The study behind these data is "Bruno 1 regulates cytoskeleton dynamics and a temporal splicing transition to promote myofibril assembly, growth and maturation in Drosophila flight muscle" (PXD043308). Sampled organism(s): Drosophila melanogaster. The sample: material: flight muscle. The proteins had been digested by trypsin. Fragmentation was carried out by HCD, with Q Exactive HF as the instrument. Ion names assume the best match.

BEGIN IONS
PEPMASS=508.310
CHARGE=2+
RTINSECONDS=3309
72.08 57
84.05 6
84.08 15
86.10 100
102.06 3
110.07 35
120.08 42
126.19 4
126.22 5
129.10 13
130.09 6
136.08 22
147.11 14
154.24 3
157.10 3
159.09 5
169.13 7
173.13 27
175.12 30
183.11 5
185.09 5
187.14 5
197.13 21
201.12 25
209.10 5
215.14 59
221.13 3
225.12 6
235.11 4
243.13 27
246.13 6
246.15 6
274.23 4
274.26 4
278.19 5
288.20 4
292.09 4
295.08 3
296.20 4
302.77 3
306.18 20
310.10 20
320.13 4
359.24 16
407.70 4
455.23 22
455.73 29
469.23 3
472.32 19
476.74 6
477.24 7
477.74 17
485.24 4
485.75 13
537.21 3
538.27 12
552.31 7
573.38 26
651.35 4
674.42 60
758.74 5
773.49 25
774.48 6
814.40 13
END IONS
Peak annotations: 72.08 V immonium | 84.05 E-H2O immonium | 86.10 L/I immonium | 102.06 a1 | 173.13 int(VT-CO) | 175.12 y1 | 183.11 int(VT-H2O) | 201.12 int(VT) | 215.14 a2 | 225.12 b2-H2O | 243.13 b2 | 246.15 y2 | 278.19 y5-H2O++ | 359.24 y3 | 472.32 y4 | 573.38 y5 | 674.42 y6 | 773.49 y7
Likeliest peptide: ELVTTILAR, 99%
Mods: none
Elemental formula: C45H82N12O14
Bond coverage: 7 of 8
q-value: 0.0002
Protein match: AP complex subunit sigma (AP-1sigma, Q9GQM8)
Species: Drosophila melanogaster
Precursor neutral mass: 1014.605 Da